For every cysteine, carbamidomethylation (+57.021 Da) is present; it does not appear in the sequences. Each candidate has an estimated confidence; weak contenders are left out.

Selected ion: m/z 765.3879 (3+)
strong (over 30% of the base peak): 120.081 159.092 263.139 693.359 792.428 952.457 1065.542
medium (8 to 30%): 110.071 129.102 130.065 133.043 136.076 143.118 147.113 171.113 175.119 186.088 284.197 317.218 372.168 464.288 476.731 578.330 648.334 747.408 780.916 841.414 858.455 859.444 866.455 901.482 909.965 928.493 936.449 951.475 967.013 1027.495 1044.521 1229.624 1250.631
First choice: VAIFQNGQWGQICVN[+0.9840]NFGLK
P(correct): 95%
Modified residues: deamidation on N15
Chemical formula: C104H156N28O29S
Theoretical neutral mass: 2293.1314 Da
Intensity explained: 71%
Matched peaks: 147.113 = y1, 317.218 = y3, 464.288 = y4, 578.330 = y5, 693.359 = y6, 792.428 = y7, 952.457 = y8, 476.731 = y8++, 1065.542 = y9, 1250.631 = y11, 171.113 = b2, 284.197 = b3, 858.455 = b8, 1044.521 = b9, 1229.624 = b11, 129.102 = y1-H2O, 841.414 = b8-NH3, 1027.495 = b9-NH3, 143.118 = a2, 186.088 = int GQ, 372.168 = int GQW, 120.081 = Imm-F, 133.043 = Imm-C(cam), 159.092 = Imm-W

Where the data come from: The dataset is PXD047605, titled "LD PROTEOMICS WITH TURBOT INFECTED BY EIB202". The sample was sourced from Scophthalmus maximus. Recorded for this sample: material: liver lipid droplets; time: 48 hours post-injection; treatment: PBS injection (control). enzyme=trypsin. Acquired on Q Exactive HF with HCD.